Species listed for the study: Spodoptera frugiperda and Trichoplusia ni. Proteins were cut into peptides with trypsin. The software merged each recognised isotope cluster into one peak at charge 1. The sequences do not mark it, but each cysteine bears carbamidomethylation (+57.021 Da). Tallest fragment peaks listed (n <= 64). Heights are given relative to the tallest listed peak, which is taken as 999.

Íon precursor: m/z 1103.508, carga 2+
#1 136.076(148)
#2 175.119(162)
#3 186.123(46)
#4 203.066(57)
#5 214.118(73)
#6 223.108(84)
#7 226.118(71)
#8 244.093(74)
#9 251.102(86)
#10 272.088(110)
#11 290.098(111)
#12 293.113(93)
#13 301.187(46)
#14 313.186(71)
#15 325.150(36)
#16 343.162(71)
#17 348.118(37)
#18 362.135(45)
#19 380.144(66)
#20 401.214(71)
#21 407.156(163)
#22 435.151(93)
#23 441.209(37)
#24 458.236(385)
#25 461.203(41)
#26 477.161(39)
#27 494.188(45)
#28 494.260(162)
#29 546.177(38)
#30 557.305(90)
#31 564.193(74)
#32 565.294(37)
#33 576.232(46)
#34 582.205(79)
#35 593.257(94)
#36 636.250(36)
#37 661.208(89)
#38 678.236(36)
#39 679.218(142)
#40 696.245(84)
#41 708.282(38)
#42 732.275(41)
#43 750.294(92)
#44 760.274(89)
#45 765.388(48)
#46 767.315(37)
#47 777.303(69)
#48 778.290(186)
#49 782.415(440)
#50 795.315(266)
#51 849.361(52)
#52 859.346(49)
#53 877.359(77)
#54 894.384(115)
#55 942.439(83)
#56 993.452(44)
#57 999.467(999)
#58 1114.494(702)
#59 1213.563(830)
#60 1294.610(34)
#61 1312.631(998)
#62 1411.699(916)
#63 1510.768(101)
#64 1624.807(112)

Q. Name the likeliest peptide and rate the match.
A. {"SDSYENVVVVDGCPQVGPER": "confident, 99%"}

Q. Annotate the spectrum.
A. immonium Y at 136.076, y1 at 175.119, int. NV-CO at 186.123, b2 at 203.066, int. NV at 214.118, int. SY-CO at 223.108, int. PQ at 226.118, int. EN at 244.093, int. SY at 251.102, b3-H2O at 272.088, b3 at 290.098, int. YE at 293.113, int. NVV at 313.186, int. ENV-H2O at 325.150, int. ENV at 343.162, int. SYE-H2O at 362.135, int. SYE at 380.144, y3 at 401.214, int. YEN at 407.156, b4-H2O at 435.151, y4-NH3 at 441.209, y4 at 458.236, int. SYEN at 494.188, y5 at 557.305, b5-H2O at 564.193, b5 at 582.205, b6-H2O at 678.236, b6-NH3 at 679.218, b6 at 696.245, y7-NH3 at 765.388, a7 at 767.315, b7-H2O at 777.303, b7-NH3 at 778.290, y7 at 782.415, b7 at 795.315, b8-NH3 at 877.359, b8 at 894.384, y8 at 942.439, b9 at 993.452, y9 at 999.467, y10 at 1114.494, y11 at 1213.563, y12-H2O at 1294.610, y12 at 1312.631, y13 at 1411.699, y14 at 1510.768, y15 at 1624.807

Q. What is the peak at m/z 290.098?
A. Peak at m/z 290.098, assigned b3: the first 3 residues (SDS), charge 1+.

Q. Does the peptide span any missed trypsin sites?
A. Zero missed sites.

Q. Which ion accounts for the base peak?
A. The ion observed at m/z 999.467 is y9. It represents the last 9 residues (GCPQVGPER), charge 1+.

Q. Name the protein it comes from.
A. Eukaryotic translation initiation factor 3 subunit B (LOC118264488, A0A2H1VIP1, Spodoptera frugiperda), residues 56 to 75 (other genes whose proteins hold it: 1).